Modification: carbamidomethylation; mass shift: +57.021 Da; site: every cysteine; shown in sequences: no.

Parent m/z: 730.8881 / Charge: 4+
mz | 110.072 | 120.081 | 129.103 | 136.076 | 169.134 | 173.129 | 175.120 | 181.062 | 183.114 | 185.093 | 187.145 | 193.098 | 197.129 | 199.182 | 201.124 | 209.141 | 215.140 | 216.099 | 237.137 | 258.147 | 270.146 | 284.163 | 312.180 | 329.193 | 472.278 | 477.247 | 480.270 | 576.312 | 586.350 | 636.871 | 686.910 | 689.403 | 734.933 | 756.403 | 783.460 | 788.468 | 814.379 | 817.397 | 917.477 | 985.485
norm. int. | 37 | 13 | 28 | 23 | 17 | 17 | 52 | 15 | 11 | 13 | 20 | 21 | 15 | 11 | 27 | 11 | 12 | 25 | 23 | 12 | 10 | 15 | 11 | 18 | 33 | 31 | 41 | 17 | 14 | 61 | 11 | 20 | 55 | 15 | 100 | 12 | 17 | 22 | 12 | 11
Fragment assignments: imm H = 110.07; int. PV-CO = 169.13; int. VT-CO = 173.13; y_1 = 175.12; int. VT-H2O = 183.11; int. TL-CO = 187.15; int. PV = 197.13; int. VT = 201.12; int. VH-CO = 209.14; int. TL = 215.14; int. VH = 237.14; y_4 = 480.27; y_10++ = 586.35; y_11++ = 636.87; y_13++ = 734.93; y_6-NH3 = 756.40; y_14++ = 783.46
Assignment: (+42.01)-SQTSVTLSIVHCPPVTTAIIHRPHAR (possible, 60%); or something unlisted (possible, 40%)

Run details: The biological source of the sample is Homo sapiens. The sample was digested using trypsin. How were the ions fragmented? By HCD.